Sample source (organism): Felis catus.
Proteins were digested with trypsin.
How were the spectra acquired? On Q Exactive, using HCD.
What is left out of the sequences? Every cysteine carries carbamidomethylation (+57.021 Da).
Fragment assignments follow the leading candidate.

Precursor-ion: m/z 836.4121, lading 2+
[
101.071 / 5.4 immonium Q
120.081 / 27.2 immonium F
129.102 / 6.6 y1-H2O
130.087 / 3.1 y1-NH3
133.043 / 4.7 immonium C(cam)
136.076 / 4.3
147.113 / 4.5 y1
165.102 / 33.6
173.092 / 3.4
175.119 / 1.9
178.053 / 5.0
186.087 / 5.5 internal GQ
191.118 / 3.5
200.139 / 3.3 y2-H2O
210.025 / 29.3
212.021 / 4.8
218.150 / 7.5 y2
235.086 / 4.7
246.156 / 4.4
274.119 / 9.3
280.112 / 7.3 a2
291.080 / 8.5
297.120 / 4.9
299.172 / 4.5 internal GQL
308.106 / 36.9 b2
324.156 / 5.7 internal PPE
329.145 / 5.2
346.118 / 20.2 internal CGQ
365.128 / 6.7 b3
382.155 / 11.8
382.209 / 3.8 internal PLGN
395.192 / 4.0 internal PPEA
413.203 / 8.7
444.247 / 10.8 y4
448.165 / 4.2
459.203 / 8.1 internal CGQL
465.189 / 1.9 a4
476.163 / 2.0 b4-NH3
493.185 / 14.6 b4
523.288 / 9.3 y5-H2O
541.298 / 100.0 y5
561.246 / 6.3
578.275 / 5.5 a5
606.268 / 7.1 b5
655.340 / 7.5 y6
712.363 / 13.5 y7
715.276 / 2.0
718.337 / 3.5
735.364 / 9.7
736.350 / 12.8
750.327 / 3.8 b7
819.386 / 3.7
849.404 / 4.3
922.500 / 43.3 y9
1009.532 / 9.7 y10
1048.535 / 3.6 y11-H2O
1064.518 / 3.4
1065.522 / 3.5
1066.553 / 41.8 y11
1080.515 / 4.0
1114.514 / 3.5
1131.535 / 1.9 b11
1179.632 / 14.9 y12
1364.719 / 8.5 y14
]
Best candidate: FCGQLGSPLGNPPEAK
Confidence in the match: confident, 99%
Theoretical neutral mass: 1670.8086 Da | Bond coverage: 12 of 15 | Taxon: Felis catus | Neutral mass: 1670.810 Da